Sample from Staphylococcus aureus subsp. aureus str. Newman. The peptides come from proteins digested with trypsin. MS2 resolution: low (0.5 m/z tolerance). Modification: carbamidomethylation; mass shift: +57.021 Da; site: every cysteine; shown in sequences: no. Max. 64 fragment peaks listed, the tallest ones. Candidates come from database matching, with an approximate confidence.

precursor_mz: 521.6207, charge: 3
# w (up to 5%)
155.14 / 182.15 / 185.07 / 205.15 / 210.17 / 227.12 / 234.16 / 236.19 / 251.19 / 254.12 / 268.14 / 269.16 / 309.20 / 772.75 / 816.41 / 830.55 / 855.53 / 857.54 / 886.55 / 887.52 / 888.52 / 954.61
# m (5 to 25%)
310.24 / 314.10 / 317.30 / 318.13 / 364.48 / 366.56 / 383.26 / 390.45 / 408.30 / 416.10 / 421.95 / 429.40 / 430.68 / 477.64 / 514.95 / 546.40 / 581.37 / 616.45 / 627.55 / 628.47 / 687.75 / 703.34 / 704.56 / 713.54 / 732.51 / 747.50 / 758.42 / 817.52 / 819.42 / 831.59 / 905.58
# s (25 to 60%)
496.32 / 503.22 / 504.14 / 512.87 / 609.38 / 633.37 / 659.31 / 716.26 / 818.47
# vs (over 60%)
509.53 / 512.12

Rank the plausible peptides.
{"R(+10.01)GSANLK(+8.01)DSYAQVK(+8.01)": "99%"}

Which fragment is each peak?
155.14 y1+; 616.45 y5+; 703.34 y6+; 818.47 y7+; 954.61 y8+; 477.64 y8++; 496.32 b5+; 609.38 b6+; 430.68 b8++; 236.19 y2-H2O+; 421.95 b8-H2O++; 581.37 a6+; 819.42 y7+ iso1

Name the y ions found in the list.
y1, y5, y6, y7 and y8.

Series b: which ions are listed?
b5, b6 and b8.

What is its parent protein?
SsrA-binding protein (smpB, A6QF90), residues 42 to 55.

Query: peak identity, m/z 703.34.
The ion y6+ gives the peak at m/z 703.34; it corresponds to the last 6 residues (SYAQVK), charge 1+.